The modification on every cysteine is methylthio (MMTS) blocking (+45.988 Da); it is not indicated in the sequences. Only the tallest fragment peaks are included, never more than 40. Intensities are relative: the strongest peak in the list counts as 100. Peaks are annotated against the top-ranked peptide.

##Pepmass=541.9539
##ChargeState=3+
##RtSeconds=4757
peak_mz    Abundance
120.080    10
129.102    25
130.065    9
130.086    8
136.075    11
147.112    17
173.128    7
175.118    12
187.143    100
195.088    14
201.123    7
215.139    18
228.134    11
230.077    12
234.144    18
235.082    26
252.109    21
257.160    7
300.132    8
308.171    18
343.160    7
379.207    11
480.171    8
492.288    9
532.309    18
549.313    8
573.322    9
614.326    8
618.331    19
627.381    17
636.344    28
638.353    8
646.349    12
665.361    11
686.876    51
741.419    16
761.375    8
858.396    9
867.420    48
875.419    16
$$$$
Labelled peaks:
y1: 147.112
y2: 234.144
y6: 532.309
y7: 646.349
y8: 761.375
y9: 875.419
b2: 195.088
b3: 308.171
b4: 379.207
b5: 492.288
b6: 549.313
b7: 636.344
y1-H2O: 129.102
y1-NH3: 130.086
y4-NH3²⁺: 201.123
y9-NH3: 858.396
b7-H2O: 618.331
internal LND: 343.160
Suggested sequence: GHLALGSLNDNGGAISK - 0.99
Molecular formula: C68H114N22O24; Error: +1.4 ppm; Intensity explained: 37%; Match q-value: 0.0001; Protein: Uridine permease (FUI1, P38196); Residues: 309-325; Taxon: Saccharomyces cerevisiae; Order not shown by the fragments: G1-H2, G12-I15

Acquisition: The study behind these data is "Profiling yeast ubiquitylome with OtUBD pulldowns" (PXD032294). The material is from Saccharomyces cerevisiae. Conditions of this sample: material: whole cell lysate, affinity pulldown eluate; medium: YPD; time: mid-exponential phase. The peptides result from digestion with trypsin. MS/MS acquired on Q Exactive.